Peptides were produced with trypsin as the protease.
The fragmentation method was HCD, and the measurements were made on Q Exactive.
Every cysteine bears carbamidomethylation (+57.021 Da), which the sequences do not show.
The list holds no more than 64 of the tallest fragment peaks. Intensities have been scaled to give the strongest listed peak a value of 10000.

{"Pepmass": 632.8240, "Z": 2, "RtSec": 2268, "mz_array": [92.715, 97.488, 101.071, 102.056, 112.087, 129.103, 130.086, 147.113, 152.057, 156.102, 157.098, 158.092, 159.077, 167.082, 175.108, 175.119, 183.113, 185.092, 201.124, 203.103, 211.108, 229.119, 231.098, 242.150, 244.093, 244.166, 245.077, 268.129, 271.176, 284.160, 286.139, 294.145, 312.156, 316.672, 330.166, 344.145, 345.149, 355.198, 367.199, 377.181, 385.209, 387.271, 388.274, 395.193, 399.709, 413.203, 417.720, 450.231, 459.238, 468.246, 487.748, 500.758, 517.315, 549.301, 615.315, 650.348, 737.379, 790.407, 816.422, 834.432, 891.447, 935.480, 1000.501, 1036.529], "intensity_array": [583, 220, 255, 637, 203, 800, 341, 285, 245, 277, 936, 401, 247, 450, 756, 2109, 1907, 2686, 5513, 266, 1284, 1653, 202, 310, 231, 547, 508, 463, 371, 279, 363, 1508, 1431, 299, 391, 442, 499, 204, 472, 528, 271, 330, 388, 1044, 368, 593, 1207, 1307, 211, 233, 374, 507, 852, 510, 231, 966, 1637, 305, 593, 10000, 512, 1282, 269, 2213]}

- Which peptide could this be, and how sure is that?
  {"EVTTPSTVSSTR": "secure, 99%"}

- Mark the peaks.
  102.056 a1, 112.087 imm. R-NH3, 157.098 PS-CO internal, 158.092 y1-NH3, 167.082 PS-H2O internal, 175.108 TT-CO internal, 175.119 y1, 185.092 PS internal, 201.124 a2, 203.103 TT internal, 211.108 b2-H2O, 229.119 b2, 268.129 TPS-H2O internal, 286.139 TPS internal, 312.156 b3-H2O, 316.672 y6-H2O^2, 330.166 b3, 385.209 PSTV internal, 413.203 b4-H2O, 417.720 y8^2, 450.231 y4, 459.238 y9-H2O^2, 468.246 y9^2, 549.301 y5, 650.348 y6, 737.379 y7, 816.422 y8-H2O, 834.432 y8, 935.480 y9, 1036.529 y10

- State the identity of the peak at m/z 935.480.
  The peak at m/z 935.480 belongs to y9, i.e. the last 9 residues (TPSTVSSTR), charge 1+.